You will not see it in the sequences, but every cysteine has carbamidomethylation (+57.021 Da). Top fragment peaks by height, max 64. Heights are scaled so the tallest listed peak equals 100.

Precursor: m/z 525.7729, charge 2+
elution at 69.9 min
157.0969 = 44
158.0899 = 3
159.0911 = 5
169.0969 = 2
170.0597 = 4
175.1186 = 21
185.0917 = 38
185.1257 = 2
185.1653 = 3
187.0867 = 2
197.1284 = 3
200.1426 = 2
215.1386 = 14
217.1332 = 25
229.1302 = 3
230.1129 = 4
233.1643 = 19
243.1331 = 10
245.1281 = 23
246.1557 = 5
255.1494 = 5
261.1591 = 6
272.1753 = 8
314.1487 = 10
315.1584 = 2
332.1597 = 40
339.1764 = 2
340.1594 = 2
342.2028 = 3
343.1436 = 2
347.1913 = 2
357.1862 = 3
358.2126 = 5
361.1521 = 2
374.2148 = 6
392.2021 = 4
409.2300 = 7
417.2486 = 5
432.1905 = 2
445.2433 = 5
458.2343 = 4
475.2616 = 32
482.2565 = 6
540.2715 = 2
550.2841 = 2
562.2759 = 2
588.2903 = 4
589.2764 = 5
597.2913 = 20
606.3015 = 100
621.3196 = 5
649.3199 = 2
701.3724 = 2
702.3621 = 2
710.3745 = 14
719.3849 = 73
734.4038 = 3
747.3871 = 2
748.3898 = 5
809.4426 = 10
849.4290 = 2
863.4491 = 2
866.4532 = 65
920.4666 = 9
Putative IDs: {"SPFIMTQAR": 0.99}
Modified residues: none | Calculated monoisotopic mass: 1049.5328 Da | Explained intensity: 79% | Bond coverage: 8 of 8
Ions assigned: 175.12 y1 | 246.16 y2 | 374.21 y3 | 475.26 y4 | 606.30 y5 | 719.38 y6 | 866.45 y7 | 482.26 y8(2+) | 185.09 b2 | 332.16 b3 | 445.24 b4 | 158.09 y1-NH3 | 229.13 y2-NH3 | 357.19 y3-NH3 | 458.23 y4-NH3 | 588.29 y5-H2O | 589.28 y5-NH3 | 701.37 y6-H2O | 702.36 y6-NH3 | 849.43 y7-NH3 | 314.15 b3-H2O | 157.10 a2 | 417.25 a4 | 217.13 internal-PF-CO | 230.11 internal-TQ | 233.16 internal-FI-CO | 245.13 internal-PF | 261.16 internal-FI | 343.14 internal-MTQ-H2O | 358.21 internal-PFI | 361.15 internal-MTQ | 392.20 internal-FIM | 432.19 internal-MTQA

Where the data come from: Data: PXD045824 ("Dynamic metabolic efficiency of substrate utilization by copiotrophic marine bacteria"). The study's record names Alteromonas macleodii and Ruegeria pomeroyi DSS-3. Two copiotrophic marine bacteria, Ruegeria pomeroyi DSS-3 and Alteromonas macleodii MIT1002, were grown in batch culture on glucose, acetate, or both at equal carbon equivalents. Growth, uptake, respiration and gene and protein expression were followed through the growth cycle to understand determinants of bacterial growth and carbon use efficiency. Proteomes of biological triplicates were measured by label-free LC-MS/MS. The sample: strain: DSS-3; material: cells; medium: acetate. Proteins were subjected to digestion with trypsin. Instrument | Orbitrap Fusion.